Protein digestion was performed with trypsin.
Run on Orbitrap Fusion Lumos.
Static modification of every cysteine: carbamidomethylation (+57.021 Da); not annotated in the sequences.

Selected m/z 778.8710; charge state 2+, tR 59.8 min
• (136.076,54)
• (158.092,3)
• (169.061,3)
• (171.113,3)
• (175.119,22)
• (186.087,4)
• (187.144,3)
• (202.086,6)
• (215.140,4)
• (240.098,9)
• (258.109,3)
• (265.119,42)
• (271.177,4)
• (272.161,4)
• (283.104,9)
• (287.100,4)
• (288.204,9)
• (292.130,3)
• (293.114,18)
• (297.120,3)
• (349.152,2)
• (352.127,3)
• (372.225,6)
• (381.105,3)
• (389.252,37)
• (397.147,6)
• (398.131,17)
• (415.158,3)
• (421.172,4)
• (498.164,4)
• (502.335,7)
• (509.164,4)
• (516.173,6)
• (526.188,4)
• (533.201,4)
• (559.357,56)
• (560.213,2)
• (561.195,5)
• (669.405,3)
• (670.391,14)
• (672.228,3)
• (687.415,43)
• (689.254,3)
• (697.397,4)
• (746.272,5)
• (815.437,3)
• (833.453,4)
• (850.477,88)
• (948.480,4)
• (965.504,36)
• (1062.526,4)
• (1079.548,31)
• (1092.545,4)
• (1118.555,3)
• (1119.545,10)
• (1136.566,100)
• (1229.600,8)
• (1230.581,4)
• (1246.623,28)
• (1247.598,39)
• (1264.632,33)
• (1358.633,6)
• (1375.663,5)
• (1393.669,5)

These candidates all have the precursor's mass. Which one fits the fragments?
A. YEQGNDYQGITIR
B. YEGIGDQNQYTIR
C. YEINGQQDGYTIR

A fits best.

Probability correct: 0.99
Marked peaks: y10 at 1136.566, y7 at 850.477, y5 at 559.357, immonium Y at 136.076, y6 at 687.415, a2 at 265.119, y11-NH3 at 1247.598, y3 at 389.252, y8 at 965.504, y11 at 1264.632, y9 at 1079.548, y11-H2O at 1246.623, y1 at 175.119, b2 at 293.114, y6-NH3 at 670.391, y10-NH3 at 1119.545, y2 at 288.204, int(EQ-H2O) at 240.098, y4 at 502.335, y3-NH3 at 372.225, y12-H2O at 1375.663, y12 at 1393.669, y7-NH3 at 833.453, y9-NH3 at 1062.526, b3 at 421.172, y8-NH3 at 948.480, int(QG) at 186.087, int(GIT) at 272.161, int(GND) at 287.100, int(IT) at 215.140, y2-NH3 at 271.177, int(IT-CO) at 187.144, y1-NH3 at 158.092, int(QGND) at 415.158, y6-H2O at 669.405, int(EQ) at 258.109, b6-H2O at 689.254, int(GI) at 171.113, int(YQ) at 292.130, y10-H2O at 1118.555, int(YQG) at 349.152